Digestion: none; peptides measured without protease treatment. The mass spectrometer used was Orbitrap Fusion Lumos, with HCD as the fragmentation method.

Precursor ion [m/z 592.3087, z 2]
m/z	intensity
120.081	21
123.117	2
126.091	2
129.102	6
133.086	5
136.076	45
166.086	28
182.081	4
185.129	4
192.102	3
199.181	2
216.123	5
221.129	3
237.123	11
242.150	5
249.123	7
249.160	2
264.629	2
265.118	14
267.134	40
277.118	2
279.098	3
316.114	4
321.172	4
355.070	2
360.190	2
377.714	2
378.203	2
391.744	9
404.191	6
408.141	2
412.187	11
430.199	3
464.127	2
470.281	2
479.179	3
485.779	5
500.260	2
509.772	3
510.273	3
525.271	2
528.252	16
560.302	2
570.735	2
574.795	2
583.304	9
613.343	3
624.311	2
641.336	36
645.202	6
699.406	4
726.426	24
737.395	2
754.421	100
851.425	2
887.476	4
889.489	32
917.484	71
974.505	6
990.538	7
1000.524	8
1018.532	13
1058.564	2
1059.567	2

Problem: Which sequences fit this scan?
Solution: RQNELLYTF
Assignment confidence: confident, 99%

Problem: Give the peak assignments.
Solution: 120.081 = imm(F) | 136.076 = imm(Y) | 166.086 = y1 | 237.123 = int. YT-CO | 249.123 = y2-H2O | 264.629 = b4(2+) | 265.118 = int. YT | 267.134 = y2 | 321.172 = b5(2+) | 360.190 = int. LYT-H2O | 377.714 = b6(2+) | 378.203 = int. LYT | 412.187 = y3-H2O | 430.199 = y3 | 500.260 = a4 | 509.772 = b8(2+) | 510.273 = b8(2+) M+1 | 525.271 = y4-H2O | 528.252 = b4 | 583.304 = precursor-H2O(2+) | 613.343 = a5 | 624.311 = b5-NH3 | 641.336 = b5 | 726.426 = a6 | 737.395 = b6-NH3 | 754.421 = b6 | 889.489 = a7 | 917.484 = b7 | 990.538 = a8 | 1000.524 = b8-H2O | 1018.532 = b8

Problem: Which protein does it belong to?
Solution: Gamma-secretase-activating protein (GSAP, A4D1B5), residues 78 to 86.